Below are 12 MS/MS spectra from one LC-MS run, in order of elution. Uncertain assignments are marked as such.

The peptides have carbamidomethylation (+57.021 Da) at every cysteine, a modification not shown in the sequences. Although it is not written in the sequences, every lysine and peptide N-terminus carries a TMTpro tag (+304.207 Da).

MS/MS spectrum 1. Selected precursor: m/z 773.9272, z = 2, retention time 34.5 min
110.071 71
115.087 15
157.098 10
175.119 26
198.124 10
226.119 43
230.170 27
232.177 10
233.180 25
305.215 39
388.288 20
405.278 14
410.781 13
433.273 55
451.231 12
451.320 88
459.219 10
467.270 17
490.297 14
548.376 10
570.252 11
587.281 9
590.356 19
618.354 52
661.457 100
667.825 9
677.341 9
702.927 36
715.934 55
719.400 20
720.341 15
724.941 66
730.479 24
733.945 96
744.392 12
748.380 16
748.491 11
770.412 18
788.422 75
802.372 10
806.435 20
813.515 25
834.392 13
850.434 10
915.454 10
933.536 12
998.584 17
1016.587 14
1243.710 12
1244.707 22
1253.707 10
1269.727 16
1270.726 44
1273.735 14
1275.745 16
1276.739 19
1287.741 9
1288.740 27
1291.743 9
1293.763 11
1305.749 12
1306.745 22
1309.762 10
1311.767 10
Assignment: QGQTS[+79.9663]PIK
Confidence: very high, 98%
Theoretical neutral mass: 1545.8413 Da
Fragment assignments:
305.22	cleaved tag
405.28	a1
433.27	b1
451.32	y1
490.30	b2
590.36	a3
618.35	b3
661.46	y3
719.40	b4
724.94	p-H3PO4++
730.48	y4-H3PO4
788.42	b5-H3PO4

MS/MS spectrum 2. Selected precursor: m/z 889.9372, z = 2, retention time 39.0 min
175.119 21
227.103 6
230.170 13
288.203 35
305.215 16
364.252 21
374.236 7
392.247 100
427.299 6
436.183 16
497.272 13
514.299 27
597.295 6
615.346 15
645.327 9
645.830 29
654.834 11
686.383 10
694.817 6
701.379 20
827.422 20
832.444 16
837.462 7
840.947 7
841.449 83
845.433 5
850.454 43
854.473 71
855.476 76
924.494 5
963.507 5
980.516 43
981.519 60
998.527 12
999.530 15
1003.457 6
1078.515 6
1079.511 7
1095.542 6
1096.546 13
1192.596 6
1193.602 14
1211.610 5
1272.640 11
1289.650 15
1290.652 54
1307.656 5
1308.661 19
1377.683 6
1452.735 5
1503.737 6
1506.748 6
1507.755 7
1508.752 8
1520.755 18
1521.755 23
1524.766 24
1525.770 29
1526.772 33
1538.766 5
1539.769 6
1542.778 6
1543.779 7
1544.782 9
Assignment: SPPDGS[+79.9663]PAATPEIR
Confidence: very high, 99%
Theoretical neutral mass: 1777.8572 Da
Fragment assignments:
175.12	y1
288.20	y2
305.22	cleaved tag
364.25	a1
392.25	b1
497.27	y4-NH3
514.30	y4
615.35	y5
645.33	y13-H3PO4++
686.38	y6
701.38	b4
827.42	b6-H3PO4
840.95	p-H3PO4++
854.47	y8
855.48	y8 isotope
980.52	y10-H3PO4
1003.46	y9-H2O
1095.54	y11-H3PO4
1192.60	y12-H3PO4
1289.65	y13-H3PO4

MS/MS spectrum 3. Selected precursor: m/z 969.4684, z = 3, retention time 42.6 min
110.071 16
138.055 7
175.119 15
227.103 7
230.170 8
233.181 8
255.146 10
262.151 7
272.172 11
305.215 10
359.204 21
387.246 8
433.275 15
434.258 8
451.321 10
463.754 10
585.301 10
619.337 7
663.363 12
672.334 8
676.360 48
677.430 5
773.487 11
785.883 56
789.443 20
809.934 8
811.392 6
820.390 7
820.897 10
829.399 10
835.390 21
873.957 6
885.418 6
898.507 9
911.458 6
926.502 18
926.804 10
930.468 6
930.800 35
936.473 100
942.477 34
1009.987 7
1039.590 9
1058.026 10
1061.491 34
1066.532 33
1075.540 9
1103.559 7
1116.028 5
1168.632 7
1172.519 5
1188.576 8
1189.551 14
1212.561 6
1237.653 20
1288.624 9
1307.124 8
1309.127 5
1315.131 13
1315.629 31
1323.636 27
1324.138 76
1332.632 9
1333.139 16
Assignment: QQDLHLES[+79.9663]PQRQPEYSPESPR selected as M+1
Confidence: very high, 99%
Theoretical neutral mass: 2904.3728 Da
Fragment assignments:
110.07	H immonium
175.12	y1
227.10	internal PE
255.15	y2-NH3
272.17	y2
305.22	cleaved tag
359.20	y3
433.28	b1
463.75	b5++
585.30	y5
672.33	y6
676.36	b3
785.88	y13++
789.44	b4
809.93	b11-H3PO4++
820.39	y14-H3PO4++
820.90	y14-H3PO4++ isotope
835.39	y7
873.96	b12-H3PO4++
898.51	a5
926.50	b5
936.47	p-H3PO4+++
1009.99	y17-H3PO4++
1039.59	b6
1061.49	y9
1066.53	y18-H3PO4++
1168.63	b7
1172.52	y10-NH3
1189.55	y10
1237.65	b8-H3PO4

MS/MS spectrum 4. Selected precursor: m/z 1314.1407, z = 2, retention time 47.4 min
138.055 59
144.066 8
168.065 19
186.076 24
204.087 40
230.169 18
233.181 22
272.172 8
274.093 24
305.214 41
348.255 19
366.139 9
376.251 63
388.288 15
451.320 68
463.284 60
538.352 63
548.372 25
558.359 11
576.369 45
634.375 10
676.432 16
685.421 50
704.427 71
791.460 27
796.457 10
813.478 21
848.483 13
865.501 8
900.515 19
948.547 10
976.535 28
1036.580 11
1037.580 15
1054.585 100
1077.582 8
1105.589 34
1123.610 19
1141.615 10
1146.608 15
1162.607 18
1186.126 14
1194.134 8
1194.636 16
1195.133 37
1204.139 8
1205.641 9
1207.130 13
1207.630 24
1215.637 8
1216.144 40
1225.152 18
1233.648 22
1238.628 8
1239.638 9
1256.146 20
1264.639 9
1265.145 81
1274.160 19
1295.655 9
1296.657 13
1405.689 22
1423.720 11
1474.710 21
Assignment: ASLQSGQEGAGDS[+79.9663]PGSQFSK selected as M+1
Confidence: very high, 99%
Theoretical neutral mass: 2625.2569 Da
Fragment assignments:
305.21	cleaved tag
348.26	a1
376.25	b1
451.32	y1
463.28	b2
538.35	y2
548.37	a3
558.36	b3-H2O
576.37	b3
676.43	a4
685.42	y3
704.43	b4
791.46	b5
796.46	y4-NH3
813.48	y4
848.48	b6
900.52	y5
948.55	a7
976.54	b7
1036.58	y7-H2O
1037.58	y7-H2O isotope
1054.59	y7
1077.58	a8
1105.59	b8
1123.61	y8-H3PO4
1162.61	b9
1205.64	a10
1215.64	b10-H2O
1233.65	b10
1238.63	y9-H3PO4
1239.64	y9-H3PO4 isotope
1264.64	p-H3PO4++
1265.15	p-H3PO4++ isotope
1295.66	y10-H3PO4
1296.66	y10-H3PO4 isotope
1405.69	b12
1423.72	y12-H3PO4
1474.71	b13-H3PO4

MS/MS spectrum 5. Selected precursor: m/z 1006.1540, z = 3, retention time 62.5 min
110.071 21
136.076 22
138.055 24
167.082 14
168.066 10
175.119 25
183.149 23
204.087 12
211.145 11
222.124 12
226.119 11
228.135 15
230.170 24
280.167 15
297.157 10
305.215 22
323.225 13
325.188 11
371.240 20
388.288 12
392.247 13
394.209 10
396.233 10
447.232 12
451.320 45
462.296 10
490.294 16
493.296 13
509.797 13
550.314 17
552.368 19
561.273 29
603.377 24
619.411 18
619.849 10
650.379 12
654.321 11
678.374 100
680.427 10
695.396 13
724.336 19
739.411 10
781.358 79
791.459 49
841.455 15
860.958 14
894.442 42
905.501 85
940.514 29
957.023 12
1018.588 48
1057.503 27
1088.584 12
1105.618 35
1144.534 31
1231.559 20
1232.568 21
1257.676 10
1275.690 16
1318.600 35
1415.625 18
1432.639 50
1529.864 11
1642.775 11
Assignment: STGQLNLSTS[+79.9663]PINSSSYLGYNSNAR selected as M+1
Confidence: high, 95%
Theoretical neutral mass: 3014.4307 Da
Fragment assignments:
136.08	Y immonium
175.12	y1
183.15	internal PI-CO
211.15	internal PI
228.14	internal LN
305.22	cleaved tag
325.19	internal PIN
392.25	b1
447.23	y4
493.30	b2
550.31	b3
561.27	y5
650.38	a4
678.37	b4
724.34	y6
781.36	y7
791.46	b5
894.44	y8
905.50	b6
1018.59	b7
1057.50	y9
1088.58	b8-NH3
1105.62	b8
1144.53	y10
1231.56	y11
1232.57	y11 isotope
1275.69	b10-H3PO4
1318.60	y12
1415.63	y13-NH3
1432.64	y13
1642.78	y15

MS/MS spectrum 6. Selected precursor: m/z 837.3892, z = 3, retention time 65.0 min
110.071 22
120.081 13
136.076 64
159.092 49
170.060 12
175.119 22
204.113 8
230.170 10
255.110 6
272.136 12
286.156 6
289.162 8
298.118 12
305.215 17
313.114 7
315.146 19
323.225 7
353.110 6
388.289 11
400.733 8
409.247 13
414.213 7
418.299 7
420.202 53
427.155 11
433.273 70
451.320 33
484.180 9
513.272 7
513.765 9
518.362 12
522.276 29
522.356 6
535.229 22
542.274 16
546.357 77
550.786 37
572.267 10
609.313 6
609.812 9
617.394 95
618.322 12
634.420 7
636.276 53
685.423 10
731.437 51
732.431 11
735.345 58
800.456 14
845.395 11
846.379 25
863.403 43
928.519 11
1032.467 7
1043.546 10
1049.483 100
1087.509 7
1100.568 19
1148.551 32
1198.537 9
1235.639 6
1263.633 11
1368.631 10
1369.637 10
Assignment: QIANS[+79.9663]QDGYVWQVTDMNR selected as M+1
Confidence: very high, 99%
Theoretical neutral mass: 2508.1429 Da
Fragment assignments:
136.08	Y immonium
159.09	W immonium
175.12	y1
272.14	y2-NH3
286.16	internal VW
289.16	y2
305.22	cleaved tag
315.15	internal WQ
414.21	internal VWQ
420.20	y3
433.27	b1
518.36	a2
535.23	y4
546.36	b2
617.39	b3
636.28	y5
731.44	b4
735.35	y6
800.46	b5-H3PO4
845.40	y7-H2O
846.38	y7-NH3
863.40	y7
928.52	b6-H3PO4
1043.55	b7-H3PO4
1049.48	y8
1100.57	b8-H3PO4
1148.55	y9
1198.54	b8
1263.63	b9-H3PO4
1368.63	y11
1369.64	y11 isotope

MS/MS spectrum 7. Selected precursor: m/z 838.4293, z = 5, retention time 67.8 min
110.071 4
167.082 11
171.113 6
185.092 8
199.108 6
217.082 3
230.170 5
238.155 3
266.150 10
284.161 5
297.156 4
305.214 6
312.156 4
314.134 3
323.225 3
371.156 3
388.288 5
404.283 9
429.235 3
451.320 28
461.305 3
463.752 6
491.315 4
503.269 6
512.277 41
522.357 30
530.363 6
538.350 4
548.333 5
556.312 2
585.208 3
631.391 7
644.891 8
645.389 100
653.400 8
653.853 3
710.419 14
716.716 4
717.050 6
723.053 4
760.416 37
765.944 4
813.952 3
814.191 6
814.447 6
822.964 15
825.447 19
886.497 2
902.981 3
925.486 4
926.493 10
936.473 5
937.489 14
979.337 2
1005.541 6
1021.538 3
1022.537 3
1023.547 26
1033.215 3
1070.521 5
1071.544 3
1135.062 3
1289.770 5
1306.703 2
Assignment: VSGPDPKPGSNCS[+79.9663]PAQSVLSEVPSVPTN[+0.9840]GMAK
Confidence: high, 90%
Theoretical neutral mass: 4187.1101 Da
Fragment assignments:
167.08	internal PS-H2O
171.11	internal PT-CO
185.09	internal PS
199.11	internal PT
217.08	internal SE
266.15	internal VPS-H2O
284.16	internal VPS
297.16	internal PAQ
305.21	cleaved tag
314.13	internal PTN[+0.9840]
371.16	internal PTN[+0.9840]G
404.28	b1
429.24	internal VLSE
451.32	y1
463.75	y6++
491.32	b2
503.27	y7-H2O++
512.28	y7++
522.36	y2
530.36	internal PK
548.33	b3
645.39	b4
653.40	y3
653.85	y10++
710.42	y4
760.42	b5
765.94	b10++
813.95	b11-H2O++
814.45	b11-NH3++
822.96	b11++
825.45	y5
902.98	b12++
926.49	y6
937.49	b13-H3PO4++
1005.54	y7-H2O
1021.54	b15-H3PO4++
1023.55	y7
1070.52	b15++
1289.77	b7
1306.70	y10

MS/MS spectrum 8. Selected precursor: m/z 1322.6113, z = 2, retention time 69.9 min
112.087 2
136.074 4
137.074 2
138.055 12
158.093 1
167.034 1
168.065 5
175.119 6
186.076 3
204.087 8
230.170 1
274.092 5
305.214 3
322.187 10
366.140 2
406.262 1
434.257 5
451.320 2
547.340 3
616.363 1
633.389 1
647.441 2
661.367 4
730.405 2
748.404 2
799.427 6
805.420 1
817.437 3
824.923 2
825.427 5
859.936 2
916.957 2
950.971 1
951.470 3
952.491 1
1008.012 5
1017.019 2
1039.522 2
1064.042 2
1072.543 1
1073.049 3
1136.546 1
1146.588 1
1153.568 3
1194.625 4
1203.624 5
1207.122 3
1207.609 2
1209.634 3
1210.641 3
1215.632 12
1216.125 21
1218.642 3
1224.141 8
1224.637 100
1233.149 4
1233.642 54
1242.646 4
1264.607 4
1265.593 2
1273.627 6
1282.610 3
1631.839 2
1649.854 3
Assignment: ELS[+79.9663]NS[+79.9663]PLRENSFGSPLEFR selected as M+1
Confidence: high, 90%
Theoretical neutral mass: 2642.2104 Da
Fragment assignments:
112.09	R-NH3 immonium
158.09	y1-NH3
175.12	y1
305.21	cleaved tag
322.19	y2
406.26	a1
434.26	b1
547.34	b2
616.36	b3-H3PO4
661.37	y5
730.41	b4-H3PO4
748.40	y6
805.42	y7
824.92	y14++
825.43	y14++ isotope
952.49	y8
1039.52	y9
1136.55	y10-NH3
1153.57	y10
1264.61	y11-H2O
1265.59	y11-NH3
1282.61	y11

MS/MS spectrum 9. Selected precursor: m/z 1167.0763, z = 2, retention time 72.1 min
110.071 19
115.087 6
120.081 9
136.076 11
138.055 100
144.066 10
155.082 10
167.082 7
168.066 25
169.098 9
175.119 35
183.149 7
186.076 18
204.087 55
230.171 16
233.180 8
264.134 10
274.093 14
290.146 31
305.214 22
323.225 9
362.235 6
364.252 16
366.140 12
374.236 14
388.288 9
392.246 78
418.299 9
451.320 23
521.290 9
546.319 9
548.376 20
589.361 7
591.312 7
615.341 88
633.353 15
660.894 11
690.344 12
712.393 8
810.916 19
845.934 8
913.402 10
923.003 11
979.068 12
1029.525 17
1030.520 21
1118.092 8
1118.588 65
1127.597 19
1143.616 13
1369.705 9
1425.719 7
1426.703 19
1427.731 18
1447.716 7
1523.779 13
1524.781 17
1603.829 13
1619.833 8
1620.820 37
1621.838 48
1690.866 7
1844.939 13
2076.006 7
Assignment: SPGS[+79.9663]PPGPELPIETALDDR selected as M+1
Confidence: very high, 99%
Theoretical neutral mass: 2331.1320 Da
Fragment assignments:
175.12	y1
290.15	y2
305.21	cleaved tag
364.25	a1
392.25	b1
546.32	b3
591.31	internal PPGPEL
615.34	b4-H3PO4
690.34	y6
712.39	b5-H3PO4
1029.53	y9
1030.52	y9 isotope
1425.72	y13
1619.83	y15

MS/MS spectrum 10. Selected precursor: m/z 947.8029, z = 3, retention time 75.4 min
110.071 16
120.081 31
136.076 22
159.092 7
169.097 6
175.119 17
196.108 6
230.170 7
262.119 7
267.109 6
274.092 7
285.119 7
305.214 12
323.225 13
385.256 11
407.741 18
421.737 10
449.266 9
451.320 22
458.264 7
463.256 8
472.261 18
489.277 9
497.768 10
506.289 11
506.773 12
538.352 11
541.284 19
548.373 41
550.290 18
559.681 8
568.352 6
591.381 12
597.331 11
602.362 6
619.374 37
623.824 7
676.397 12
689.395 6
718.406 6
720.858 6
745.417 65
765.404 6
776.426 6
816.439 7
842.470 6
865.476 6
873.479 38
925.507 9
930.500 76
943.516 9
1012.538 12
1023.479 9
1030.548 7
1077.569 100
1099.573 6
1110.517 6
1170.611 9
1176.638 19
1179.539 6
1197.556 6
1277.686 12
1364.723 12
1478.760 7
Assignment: GSGLGS[+79.9663]PTSSFNSTVFGPSSLNSLR selected as M+1
Confidence: very high, 99%
Theoretical neutral mass: 2839.3714 Da
Fragment assignments:
120.08	F immonium
175.12	y1
262.12	internal FN
305.21	cleaved tag
449.27	b2
489.28	y4
506.29	b3
591.38	a4
602.36	y5
619.37	b4
676.40	b5
689.40	y6
745.42	b6-H3PO4
776.43	y7
842.47	b7-H3PO4
873.48	y8
930.50	y9
943.52	b8-H3PO4
1023.48	b8-H2O
1030.55	b9-H3PO4
1077.57	y10
1110.52	b9-H2O
1176.64	y11
1197.56	b10-H2O
1277.69	y12
1364.72	y13
1478.76	y14

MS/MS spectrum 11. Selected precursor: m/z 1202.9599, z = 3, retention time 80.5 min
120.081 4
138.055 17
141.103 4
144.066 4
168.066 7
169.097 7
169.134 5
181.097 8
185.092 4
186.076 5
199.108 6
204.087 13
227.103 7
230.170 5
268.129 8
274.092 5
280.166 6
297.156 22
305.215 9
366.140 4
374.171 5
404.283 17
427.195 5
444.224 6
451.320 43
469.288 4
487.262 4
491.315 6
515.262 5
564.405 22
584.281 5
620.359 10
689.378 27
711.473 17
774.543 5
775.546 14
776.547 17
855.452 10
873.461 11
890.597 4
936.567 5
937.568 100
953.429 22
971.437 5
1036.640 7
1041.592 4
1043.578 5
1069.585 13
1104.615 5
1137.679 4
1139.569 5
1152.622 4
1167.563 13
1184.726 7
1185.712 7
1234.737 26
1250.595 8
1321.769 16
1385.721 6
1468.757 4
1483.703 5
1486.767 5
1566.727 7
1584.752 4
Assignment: VSES[+79.9663]PSPVTTNTPAQFASVSPTVPEFLK selected as M+1
Confidence: high, 95%
Theoretical neutral mass: 3604.8563 Da
Fragment assignments:
120.08	F immonium
141.10	internal PA-CO
169.10	internal PA
181.10	internal TP-H2O
185.09	internal PS
199.11	internal TP
227.10	internal PE
297.16	internal PAQ
305.22	cleaved tag
374.17	internal PEF
404.28	b1
444.22	internal PAQF
451.32	y1
469.29	y5++
491.32	b2
515.26	internal PAQFA
564.41	y2
620.36	b3
689.38	b4-H3PO4
711.47	y3
873.46	b6-H3PO4
937.57	y5
953.43	b6-H2O
971.44	b6
1036.64	y6
1069.59	b8-H3PO4
1137.68	y7
1139.57	a8
1167.56	b8
1234.74	y8
1250.60	b9-H2O
1321.77	y9
1385.72	b11-H3PO4
1483.70	b11
1486.77	b12-H3PO4
1566.73	b12-H2O
1584.75	b12

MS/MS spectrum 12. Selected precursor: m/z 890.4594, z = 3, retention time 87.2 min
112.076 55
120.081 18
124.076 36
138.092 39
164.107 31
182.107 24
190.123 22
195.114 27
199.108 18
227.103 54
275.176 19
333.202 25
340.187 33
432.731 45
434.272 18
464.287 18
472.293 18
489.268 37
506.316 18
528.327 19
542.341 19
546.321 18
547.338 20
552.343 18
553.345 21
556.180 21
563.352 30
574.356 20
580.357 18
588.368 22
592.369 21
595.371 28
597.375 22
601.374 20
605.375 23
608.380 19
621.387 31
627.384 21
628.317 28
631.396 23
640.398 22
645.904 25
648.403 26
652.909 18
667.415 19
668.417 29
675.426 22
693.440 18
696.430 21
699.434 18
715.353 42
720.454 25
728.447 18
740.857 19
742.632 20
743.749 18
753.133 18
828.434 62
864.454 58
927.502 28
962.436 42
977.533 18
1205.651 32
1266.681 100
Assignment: TAS[+79.9663]FGNILDVPEIVISGNGQPR selected as M+1
Confidence: moderate, 75%
Not ruled out: T[+79.9663]ASFGNILDVPEIVISGNGQPR selected as M+1 (very low, 10%)
Positional isomers that this scan does not fully resolve.
Fragment assignments (top candidate):
120.08	F immonium
340.19	internal PEI
546.32	b3-H3PO4
552.34	internal PEIVI
553.35	internal PEIVI isotope
628.32	y6
715.35	y7
828.43	y8
864.45	b6-H3PO4
927.50	y9
962.44	b6
977.53	b7-H3PO4
1205.65	b9-H3PO4
1266.68	y12

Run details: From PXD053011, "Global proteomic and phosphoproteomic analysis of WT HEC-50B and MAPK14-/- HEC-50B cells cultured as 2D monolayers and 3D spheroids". The specimen is from Homo sapiens. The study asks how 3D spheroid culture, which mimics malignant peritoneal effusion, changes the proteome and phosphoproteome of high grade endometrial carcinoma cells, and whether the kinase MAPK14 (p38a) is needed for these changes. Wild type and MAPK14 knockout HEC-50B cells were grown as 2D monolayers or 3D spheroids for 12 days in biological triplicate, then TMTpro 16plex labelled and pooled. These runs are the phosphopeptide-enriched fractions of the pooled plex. Sample conditions: strain: HEC-50B; material: cells; time: 12 days culture; extract: phosphopeptides (Fe-NTA enrichment); mixed conditions: wild type and MAPK14 knockout, 2D monolayer and 3D spheroid; fraction: 4. The sample was digested using trypsin. Acquisition details: instrument Orbitrap Exploris 480, fragmentation HCD.